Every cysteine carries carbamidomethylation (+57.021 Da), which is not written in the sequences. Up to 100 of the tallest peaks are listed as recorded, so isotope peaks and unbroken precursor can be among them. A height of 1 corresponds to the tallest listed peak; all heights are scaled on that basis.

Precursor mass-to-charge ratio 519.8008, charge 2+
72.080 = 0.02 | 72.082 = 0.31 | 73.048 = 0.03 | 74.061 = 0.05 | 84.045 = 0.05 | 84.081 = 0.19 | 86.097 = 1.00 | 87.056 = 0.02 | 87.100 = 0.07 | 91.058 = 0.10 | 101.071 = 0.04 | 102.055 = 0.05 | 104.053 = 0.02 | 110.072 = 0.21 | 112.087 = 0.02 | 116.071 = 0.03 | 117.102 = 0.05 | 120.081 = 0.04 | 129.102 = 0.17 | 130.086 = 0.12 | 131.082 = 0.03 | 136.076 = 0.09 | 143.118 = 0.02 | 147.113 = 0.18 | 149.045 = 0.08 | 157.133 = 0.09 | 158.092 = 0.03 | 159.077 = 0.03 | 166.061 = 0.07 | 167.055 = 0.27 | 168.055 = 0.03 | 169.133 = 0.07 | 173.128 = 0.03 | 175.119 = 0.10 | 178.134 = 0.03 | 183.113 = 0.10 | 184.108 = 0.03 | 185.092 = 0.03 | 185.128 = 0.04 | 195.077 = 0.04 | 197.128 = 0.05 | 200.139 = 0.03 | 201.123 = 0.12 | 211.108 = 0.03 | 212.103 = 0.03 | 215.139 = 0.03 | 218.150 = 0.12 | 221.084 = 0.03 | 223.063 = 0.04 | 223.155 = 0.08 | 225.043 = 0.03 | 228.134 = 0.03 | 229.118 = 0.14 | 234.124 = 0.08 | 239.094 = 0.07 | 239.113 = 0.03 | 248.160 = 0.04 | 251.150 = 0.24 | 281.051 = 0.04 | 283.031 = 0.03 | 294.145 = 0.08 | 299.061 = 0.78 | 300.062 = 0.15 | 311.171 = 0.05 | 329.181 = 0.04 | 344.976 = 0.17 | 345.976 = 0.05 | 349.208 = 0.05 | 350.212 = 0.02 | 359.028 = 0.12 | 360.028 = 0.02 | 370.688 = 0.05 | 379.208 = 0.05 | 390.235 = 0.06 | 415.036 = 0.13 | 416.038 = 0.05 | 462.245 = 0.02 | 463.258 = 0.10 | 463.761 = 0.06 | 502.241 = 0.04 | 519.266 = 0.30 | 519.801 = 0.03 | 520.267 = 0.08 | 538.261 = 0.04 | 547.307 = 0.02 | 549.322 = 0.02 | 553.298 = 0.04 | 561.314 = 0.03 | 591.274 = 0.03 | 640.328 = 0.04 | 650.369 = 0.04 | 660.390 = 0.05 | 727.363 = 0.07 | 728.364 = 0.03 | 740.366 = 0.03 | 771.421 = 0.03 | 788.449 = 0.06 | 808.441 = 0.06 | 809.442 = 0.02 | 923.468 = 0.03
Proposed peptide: LHQISLEAK, probability 99%
Elemental formula: C46H79N13O14 | Calculated mass: 1037.5869 Da | Error: +0.1 ppm | Matched intensity: 37% | Bonds covered: 6 of 8 | Protein's organism: Sparus aurata
Ion assignments:
ion	m/z
imm. E-H2O	84.045
imm. K-NH3	84.081
imm. L/I	86.097
imm. L/I isotope	87.100
imm. Q	101.071
imm. E	102.055
imm. H	110.072
y1-H2O	129.102
y1-NH3	130.086
y1	147.113
y2-H2O	200.139
y2-NH3	201.123
y2	218.150
a2	223.155
b2	251.150
y3-H2O	329.181
b3	379.208
y8++	463.258
y8++ isotope	463.761
prec++	519.801
y5	547.307
b5-H2O	561.314
y6	660.390
y7-NH3	771.421
y7	788.449
Likely co-fragmented peptide: NPVSSYSGVK [z=2] - b2 212.103, b3 311.171, y4 390.235, y5 553.298, y6 640.328, y7 727.363

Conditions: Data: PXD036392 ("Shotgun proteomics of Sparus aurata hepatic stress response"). The sample originates from Sparus aurata. Experimental condition: material: liver; trial: overcrowding; time: 54 days. Cleaved with trypsin. Spectra were acquired on Q Exactive.